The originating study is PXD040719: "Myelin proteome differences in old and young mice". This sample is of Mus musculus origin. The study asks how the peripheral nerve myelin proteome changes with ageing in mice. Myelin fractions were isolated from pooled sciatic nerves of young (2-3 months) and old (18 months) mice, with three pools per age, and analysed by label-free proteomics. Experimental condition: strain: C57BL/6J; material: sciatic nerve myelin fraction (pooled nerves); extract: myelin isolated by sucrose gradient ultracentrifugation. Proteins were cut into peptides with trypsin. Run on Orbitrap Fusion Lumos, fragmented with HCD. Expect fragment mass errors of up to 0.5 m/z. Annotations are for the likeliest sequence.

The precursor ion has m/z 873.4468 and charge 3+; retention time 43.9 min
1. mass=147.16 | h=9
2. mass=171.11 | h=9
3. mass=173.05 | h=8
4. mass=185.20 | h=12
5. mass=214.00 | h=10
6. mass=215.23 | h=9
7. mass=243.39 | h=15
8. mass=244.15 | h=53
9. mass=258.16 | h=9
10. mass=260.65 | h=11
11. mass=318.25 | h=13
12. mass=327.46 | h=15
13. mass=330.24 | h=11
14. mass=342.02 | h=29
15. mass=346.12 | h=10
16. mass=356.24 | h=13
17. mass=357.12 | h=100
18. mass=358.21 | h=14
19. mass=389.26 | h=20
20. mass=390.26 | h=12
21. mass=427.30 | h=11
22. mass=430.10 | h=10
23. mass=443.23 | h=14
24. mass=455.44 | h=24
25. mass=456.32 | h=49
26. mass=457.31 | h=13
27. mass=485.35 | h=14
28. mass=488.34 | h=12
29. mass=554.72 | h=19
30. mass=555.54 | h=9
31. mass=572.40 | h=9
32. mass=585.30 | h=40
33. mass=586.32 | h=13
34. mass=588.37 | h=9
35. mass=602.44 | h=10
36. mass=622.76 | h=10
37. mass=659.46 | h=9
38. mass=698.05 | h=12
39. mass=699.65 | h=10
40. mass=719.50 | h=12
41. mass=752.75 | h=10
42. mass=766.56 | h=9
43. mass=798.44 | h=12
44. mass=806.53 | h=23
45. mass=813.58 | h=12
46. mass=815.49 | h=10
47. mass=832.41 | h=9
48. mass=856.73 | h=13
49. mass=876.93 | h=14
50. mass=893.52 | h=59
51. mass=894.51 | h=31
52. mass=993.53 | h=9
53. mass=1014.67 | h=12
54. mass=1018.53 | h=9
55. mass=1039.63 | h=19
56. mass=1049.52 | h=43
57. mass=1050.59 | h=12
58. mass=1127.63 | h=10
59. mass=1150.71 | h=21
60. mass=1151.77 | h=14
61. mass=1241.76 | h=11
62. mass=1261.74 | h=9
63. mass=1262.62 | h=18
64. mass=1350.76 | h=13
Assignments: 147.16 = y1 +K; 318.25 = y4 +GGG; 389.26 = y5 +A; 488.34 = y6 +V; 602.44 = y7 +N; 806.53 = y9 +GF; 893.52 = y10 +S; 1049.52 = y12 +GV; 1150.71 = y13 +T; 244.15 = b2 +(+43.01)-AE; 357.12 = b3 +L; 456.32 = b4 +V; 585.30 = b5 +E; 1039.63 = b9; 358.21 = b3 M+1; 457.31 = b4 M+1; 586.32 = b5 M+1; 894.51 = y10 M+1; 1050.59 = y12 M+1; 1151.77 = y13 M+1
Putative IDs:
1. (+43.01)-AELVEIIVETEAQTGVSGFNVAGGGK 0.90
Modified residues: carbamylation on the N-terminus
Error: -1.9 ppm
Explained intensity: 52%
Bond coverage: 14 of 25
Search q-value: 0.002
Organism: Mus musculus
Precursor neutral mass: 2617.319 Da
Order not shown by the fragments: A1-E2, I6-E9, T10-Q13, G15-V16, G18-F19